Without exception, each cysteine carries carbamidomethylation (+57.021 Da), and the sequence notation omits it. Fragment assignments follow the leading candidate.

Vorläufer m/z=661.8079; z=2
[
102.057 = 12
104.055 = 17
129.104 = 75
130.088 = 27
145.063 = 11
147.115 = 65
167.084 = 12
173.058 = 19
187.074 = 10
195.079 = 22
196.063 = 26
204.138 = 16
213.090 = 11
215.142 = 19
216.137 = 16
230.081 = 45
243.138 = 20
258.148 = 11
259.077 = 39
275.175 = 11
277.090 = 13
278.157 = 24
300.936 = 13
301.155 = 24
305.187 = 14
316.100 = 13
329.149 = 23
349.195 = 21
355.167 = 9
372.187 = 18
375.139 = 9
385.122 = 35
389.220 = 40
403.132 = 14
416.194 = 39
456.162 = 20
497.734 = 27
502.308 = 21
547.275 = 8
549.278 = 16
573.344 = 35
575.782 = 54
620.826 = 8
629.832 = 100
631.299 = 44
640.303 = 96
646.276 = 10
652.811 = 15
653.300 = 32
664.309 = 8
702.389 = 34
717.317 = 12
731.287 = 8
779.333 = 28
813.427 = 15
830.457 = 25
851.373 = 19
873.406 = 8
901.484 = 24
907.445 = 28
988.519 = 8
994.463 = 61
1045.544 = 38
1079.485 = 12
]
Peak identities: y1 +K (147.115) | y2 +M (278.157) | y3 +A (349.195) | y5 +AE (549.278) | y6 +D (664.309) | y7 +D (779.333) | y9 +SK (994.463) | y9++ (497.734) | y10++ +V (547.275) | y11++ +G (575.782) | b1 +[+43.0058]-E (173.058) | b2 +G (230.081) | b3 +V (329.149) | y1-H2O (129.104) | y1-NH3 (130.088) | a1 (145.063) | a3 (301.155) | precursor-NH3++ (653.300) | imm. E (102.057) | imm. M (104.055)
Candidate: [+43.0058]-EGVSKDDAEAMK
Probability: 90%
Mods: carbamylation on the N-terminus
Molecular formula: C52H87N15O23S
Theoretical neutral mass: 1321.5820 Da
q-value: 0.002
Protein match: Large ribosomal subunit protein bL12 (rplL, A0A2R7ZU75)
Protein positions: 97-108
Protein's organism: Carnobacterium divergens
Observed mass: 1321.601 Da

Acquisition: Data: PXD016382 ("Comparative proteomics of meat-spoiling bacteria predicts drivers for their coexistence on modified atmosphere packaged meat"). The sample: material: bacterial cells; medium: meat simulation medium; time: exponential growth phase. The peptides result from digestion with trypsin. Measured on Q Exactive HF-X (HCD).